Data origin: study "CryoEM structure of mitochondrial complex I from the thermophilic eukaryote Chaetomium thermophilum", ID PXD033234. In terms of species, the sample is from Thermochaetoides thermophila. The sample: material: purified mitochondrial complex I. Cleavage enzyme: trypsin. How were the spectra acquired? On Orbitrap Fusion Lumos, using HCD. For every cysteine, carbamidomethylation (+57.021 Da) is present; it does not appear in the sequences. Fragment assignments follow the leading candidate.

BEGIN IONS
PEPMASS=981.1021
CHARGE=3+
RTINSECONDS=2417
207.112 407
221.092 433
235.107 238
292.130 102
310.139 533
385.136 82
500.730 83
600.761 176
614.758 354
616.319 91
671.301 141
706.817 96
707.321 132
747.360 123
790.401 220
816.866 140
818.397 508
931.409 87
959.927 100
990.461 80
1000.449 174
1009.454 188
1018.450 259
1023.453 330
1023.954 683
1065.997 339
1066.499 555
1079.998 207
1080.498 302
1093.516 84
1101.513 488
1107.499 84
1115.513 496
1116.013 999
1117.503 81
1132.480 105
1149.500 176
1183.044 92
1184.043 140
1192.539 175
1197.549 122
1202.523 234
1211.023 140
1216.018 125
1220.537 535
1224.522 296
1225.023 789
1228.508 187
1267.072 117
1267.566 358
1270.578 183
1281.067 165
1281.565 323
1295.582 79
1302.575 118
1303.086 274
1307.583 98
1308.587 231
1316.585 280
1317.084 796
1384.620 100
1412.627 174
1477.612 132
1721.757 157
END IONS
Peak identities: 310.139 -> y3 +YGA; 1721.757 -> y16; 1018.450 -> b9; 1149.500 -> b10 +M; 1220.537 -> b11 +A; 1224.522 -> b22 2+; 1281.067 -> b23 2+ +I; 1316.585 -> b24 2+ +A; 292.130 -> y3-H2O; 385.136 -> b4-H2O; 1000.449 -> b9-H2O; 500.730 -> b9-H2O 2+; 1132.480 -> b10-NH3; 1202.523 -> b11-H2O; 1216.018 -> b22-NH3 2+; 990.461 -> a9; 1192.539 -> a11; 616.319 -> PRTNF internal; 747.360 -> PRTNFM internal; 1225.023 -> b22 2+ isotope; 1281.565 -> b23 2+ isotope; 1317.084 -> b24 2+ isotope
Best match: ETGDPRTNFMAPGMEEDRPMGQIAYGA
Posterior probability: 90%
PTMs: none; Molecular formula: C123H189N35O43S3; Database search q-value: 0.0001; Protein: NADH-ubiquinone oxidoreductase 78 kDa subunit, mitochondrial (CTHT_0005960, G0RYA1); Location: 724-750